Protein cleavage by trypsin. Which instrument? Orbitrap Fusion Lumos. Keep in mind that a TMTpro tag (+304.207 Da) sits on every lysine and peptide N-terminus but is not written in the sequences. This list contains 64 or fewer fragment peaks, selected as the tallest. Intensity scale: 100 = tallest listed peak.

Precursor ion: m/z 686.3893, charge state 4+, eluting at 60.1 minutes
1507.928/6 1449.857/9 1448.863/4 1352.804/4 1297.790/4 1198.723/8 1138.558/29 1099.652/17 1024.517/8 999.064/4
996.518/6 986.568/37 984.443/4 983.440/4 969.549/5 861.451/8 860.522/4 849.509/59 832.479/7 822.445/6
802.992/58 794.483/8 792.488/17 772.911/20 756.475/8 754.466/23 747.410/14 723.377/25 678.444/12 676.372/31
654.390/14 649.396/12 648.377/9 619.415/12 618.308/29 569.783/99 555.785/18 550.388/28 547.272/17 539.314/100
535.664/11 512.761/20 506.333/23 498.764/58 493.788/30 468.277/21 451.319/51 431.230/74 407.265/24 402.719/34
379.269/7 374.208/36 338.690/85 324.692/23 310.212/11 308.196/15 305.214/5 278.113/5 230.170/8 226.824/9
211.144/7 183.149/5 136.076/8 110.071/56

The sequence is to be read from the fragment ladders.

Precursor record: m/z 686.3893 | charge 4+ | neutral mass 2741.528 Da.

y series, reading in from the C-terminus, initial value water plus a proton (19.018):
y1 451.319: +432.301 = K(+304.21)
y2 550.388: +99.069 = V
y3 678.444: +128.056 = Q
y4 792.488: +114.044 = N
y5 849.509: +57.021 = G
y6 986.568: +137.059 = H
y7 1099.652: +113.084 = L/I
y8 1198.723: +99.071 = V
y9 1297.790: +99.067 = V
y11 1507.928: +210.138 = perhaps L/I + P (order unknown)
Difference between MH+ and the last y ion: 1234.61 = a gap of unknown composition

The b ions, taken from the N-terminus, build up from a proton (1.007):
b1 468.277: +467.270 = Y with the terminal +304.21
b2 539.314: +71.037 = A
b3 676.372: +137.058 = H
b4 747.410: +71.038 = A
b 861.451: +114.041 = a gap consistent with N, or G + G
b 1024.517: +163.066 = Y
b 1138.558: +114.041 = N

Joining the ladders at b 1138.558 and y 1507.928: 97.06 = P

These singly charged ions give only part of the sequence: YAHA[114.041]YNP[210.138]VVLHGNQVK. L stands for leucine or isoleucine, which have the same mass.

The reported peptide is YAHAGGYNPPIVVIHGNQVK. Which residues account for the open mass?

GG accounts for the 114.041 gap (calc. 114.043).
PI accounts for the 210.138 gap (calc. 210.137).
Whole peptide: calculated 2741.526 Da, measured 2741.528.

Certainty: confident, 99%
Peak assignments: 451.319 = y1 | 550.388 = y2 | 678.444 = y3 | 792.488 = y4 | 849.509 = y5 | 986.568 = y6 | 493.788 = y6++ | 1099.652 = y7 | 1198.723 = y8 | 1297.790 = y9 | 649.396 = y9++ | 1507.928 = y11 | 754.466 = y11++ | 802.992 = y12++ | 535.664 = y12+++ | 468.277 = b1 | 539.314 = b2 | 676.372 = b3 | 338.690 = b3++ | 747.410 = b4 | 374.208 = b4++ | 402.719 = b5++ | 861.451 = b6 | 431.230 = b6++ | 1024.517 = b7 | 512.761 = b7++ | 1138.558 = b8 | 569.783 = b8++ | 618.308 = b9++ | 723.377 = b11++ | 772.911 = b12++ | 822.445 = b13++ | 832.479 = y5-NH3 | 969.549 = y6-NH3 | 794.483 = y12-NH3++ | 648.377 = a3 | 996.518 = a7 | 183.149 = int(PI-CO) | 211.144 = int(PI) | 278.113 = int(YN) | 308.196 = int(PPI) | 310.212 = int(PIV) | 407.265 = int(PPIV) | 506.333 = int(PPIVV) | 619.415 = int(PPIVVI) | 110.071 = imm H | 136.076 = imm Y | 305.214 = tag ion